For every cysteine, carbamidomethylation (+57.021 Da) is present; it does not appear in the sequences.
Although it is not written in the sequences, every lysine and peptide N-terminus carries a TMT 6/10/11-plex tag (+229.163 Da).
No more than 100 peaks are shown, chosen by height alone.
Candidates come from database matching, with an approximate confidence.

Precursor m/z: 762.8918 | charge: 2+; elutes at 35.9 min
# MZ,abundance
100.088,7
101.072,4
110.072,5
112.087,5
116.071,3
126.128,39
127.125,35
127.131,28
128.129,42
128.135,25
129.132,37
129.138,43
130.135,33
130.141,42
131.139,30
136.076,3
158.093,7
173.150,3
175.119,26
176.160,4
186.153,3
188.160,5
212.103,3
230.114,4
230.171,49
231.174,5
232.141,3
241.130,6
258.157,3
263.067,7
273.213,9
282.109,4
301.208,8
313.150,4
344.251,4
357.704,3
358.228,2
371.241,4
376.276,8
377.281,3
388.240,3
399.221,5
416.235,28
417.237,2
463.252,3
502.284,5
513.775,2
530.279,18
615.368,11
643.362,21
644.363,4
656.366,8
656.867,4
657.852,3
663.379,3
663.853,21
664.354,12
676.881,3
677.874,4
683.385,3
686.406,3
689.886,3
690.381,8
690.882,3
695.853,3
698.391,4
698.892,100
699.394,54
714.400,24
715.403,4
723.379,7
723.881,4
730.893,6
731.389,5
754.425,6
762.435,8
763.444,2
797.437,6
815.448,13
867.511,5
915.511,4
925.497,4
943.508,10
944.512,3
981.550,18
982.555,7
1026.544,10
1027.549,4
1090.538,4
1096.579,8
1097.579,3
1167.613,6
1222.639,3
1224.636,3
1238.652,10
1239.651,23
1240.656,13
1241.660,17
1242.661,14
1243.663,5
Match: ADNLATQM[Oxidation]LM[Oxidation]R (confident, 99%)
PTMs: oxidation on M8 and oxidation on M10 | Chemical formula: C59[13C]4H110N17[15N]O21S2 | Calculated monoisotopic mass: 1523.7639 Da | Bonds covered: 9 of 10 | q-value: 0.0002 | Order not shown by the fragments: L9-M10
Peak assignments:
230.171: intact tag
129.138: reporter ion
128.129: reporter ion
130.141: reporter ion
126.128: reporter ion
129.132: reporter ion
127.125: reporter ion
130.135: reporter ion
131.139: reporter ion
416.235: b2
127.131: reporter ion
175.119: y1
128.135: reporter ion
714.400: b5
643.362: b4
530.279: b3
815.448: b6
615.368: a4
943.508: b7
1026.544: b8-CH4SO
273.213: a1
301.208: b1
158.093: y1-NH3
730.893: p-CH4SO(2+)
797.437: b6-H2O
731.389: p-CH4SO(2+)+i
231.174: intact tag+i
502.284: a3
112.087: imm. R-NH3
644.363: b4+i
925.497: b7-H2O
915.511: a7
101.072: imm. Q
1090.538: b8
715.403: b5+i
1027.549: b8-CH4SO+i
371.241: y3-CH4SO
388.240: a2
686.406: a5
258.157: y2-CH4SO
944.512: b7+i
417.237: b2+i

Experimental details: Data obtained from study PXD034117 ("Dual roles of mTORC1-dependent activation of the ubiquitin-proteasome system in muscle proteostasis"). Source species: Mus musculus. The sample: material: skeletal muscle. For digestion, trypsin was used. Acquisition was done on Q Exactive HF.